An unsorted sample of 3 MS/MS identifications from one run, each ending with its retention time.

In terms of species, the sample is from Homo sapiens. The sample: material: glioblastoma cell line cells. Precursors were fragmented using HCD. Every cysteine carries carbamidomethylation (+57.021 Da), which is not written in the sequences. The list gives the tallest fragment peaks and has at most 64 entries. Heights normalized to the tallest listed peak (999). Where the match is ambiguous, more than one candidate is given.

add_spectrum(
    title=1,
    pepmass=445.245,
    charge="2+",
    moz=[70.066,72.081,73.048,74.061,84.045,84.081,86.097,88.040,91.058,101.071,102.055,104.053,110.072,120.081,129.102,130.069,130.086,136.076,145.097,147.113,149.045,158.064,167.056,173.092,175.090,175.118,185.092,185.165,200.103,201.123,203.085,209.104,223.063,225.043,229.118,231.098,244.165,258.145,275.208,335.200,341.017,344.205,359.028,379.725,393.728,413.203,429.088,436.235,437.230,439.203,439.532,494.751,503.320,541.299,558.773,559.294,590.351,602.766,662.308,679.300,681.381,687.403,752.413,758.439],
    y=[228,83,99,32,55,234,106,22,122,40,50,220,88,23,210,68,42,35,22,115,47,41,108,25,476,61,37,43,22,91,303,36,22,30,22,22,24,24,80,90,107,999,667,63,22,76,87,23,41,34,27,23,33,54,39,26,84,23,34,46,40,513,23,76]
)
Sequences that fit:
* MAPSVEKK (0.99)
Peak assignments:
* 147.113 = y1
* 275.208 = y2
* 503.320 = y4
* 590.351 = y5
* 687.403 = y6
* 344.205 = y6²⁺
* 758.439 = y7
* 379.725 = y7²⁺
* 203.085 = b2
* 129.102 = y1-H2O
* 130.086 = y1-NH3
* 335.200 = y6-H2O²⁺
* 175.090 = a2
* 436.235 = p-H2O²⁺
* 185.092 = internal-PS
* 201.123 = internal-VE-CO
* 229.118 = internal-VE
* 258.145 = internal-EK
* 413.203 = internal-PSVE
* 541.299 = internal-PSVEK
* 70.066 = Imm-P
* 72.081 = Imm-V
* 84.045 = Imm-E-H2O
* 84.081 = Imm-K-NH3
* 102.055 = Imm-E
* 104.053 = Imm-M
Retention time: 23.4 min

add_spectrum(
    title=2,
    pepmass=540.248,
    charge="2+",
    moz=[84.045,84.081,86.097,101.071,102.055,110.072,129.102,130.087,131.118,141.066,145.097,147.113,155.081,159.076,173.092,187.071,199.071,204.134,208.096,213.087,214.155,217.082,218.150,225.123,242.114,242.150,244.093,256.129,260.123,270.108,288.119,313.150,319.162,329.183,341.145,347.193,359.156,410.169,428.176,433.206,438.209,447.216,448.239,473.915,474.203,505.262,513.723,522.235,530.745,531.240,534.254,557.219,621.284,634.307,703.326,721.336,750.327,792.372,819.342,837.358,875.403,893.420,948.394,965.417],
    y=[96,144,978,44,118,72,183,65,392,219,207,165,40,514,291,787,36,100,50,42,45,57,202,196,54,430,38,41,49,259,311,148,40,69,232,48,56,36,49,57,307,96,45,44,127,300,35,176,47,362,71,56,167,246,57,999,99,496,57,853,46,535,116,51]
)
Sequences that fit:
* GETASEGTEAK (0.99)
Peak assignments:
* 147.113 = y1
* 218.150 = y2
* 347.193 = y3
* 448.239 = y4
* 505.262 = y5
* 634.307 = y6
* 721.336 = y7
* 792.372 = y8
* 893.420 = y9
* 447.216 = y9²⁺
* 187.071 = b2
* 288.119 = b3
* 359.156 = b4
* 129.102 = y1-H2O
* 130.087 = y1-NH3
* 329.183 = y3-H2O
* 703.326 = y7-H2O
* 875.403 = y9-H2O
* 438.209 = y9-H2O²⁺
* 270.108 = b3-H2O
* 341.145 = b4-H2O
* 428.176 = b5-H2O
* 557.219 = b6-H2O
* 159.076 = a2
* 260.123 = a3
* 531.240 = p-H2O²⁺
* 145.097 = internal-TA-CO
* 155.081 = internal-TA-H2O
* 173.092 = internal-TA
* 199.071 = internal-SE-H2O
* 217.082 = internal-SE
* 84.045 = Imm-E-H2O
* 84.081 = Imm-K-NH3
* 102.055 = Imm-E
Retention time: 19.8 min

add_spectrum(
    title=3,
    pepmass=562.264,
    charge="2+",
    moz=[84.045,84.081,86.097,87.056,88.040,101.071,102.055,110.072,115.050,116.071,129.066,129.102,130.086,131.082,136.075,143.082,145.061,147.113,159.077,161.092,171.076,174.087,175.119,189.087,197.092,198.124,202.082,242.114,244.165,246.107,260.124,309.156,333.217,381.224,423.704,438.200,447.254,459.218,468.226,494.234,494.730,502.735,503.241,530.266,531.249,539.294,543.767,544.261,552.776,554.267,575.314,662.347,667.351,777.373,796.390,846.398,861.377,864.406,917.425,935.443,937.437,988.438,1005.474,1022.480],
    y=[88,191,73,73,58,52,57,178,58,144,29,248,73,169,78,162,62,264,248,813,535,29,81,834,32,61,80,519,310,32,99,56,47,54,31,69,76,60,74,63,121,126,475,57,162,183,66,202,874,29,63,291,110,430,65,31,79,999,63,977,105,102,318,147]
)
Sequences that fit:
* TSASDSQNSVK (0.99)
Peak assignments:
* 147.113 = y1
* 447.254 = y4
* 575.314 = y5
* 662.347 = y6
* 777.373 = y7
* 864.406 = y8
* 935.443 = y9
* 468.226 = y9²⁺
* 1022.480 = y10
* 189.087 = b2
* 260.124 = b3
* 129.102 = y1-H2O
* 130.086 = y1-NH3
* 846.398 = y8-H2O
* 423.704 = y8-H2O²⁺
* 917.425 = y9-H2O
* 459.218 = y9-H2O²⁺
* 502.735 = y10-H2O²⁺
* 171.076 = b2-H2O
* 242.114 = b3-H2O
* 161.092 = a2
* 131.082 = internal-SA-CO
* 159.077 = internal-SA
* 174.087 = internal-NS-CO
* 202.082 = internal-NS
* 246.107 = internal-SAS
* 84.045 = Imm-Q-NH3
* 84.081 = Imm-K-NH3
* 87.056 = Imm-N
* 88.040 = Imm-D
* 101.071 = Imm-Q
Retention time: 19.7 min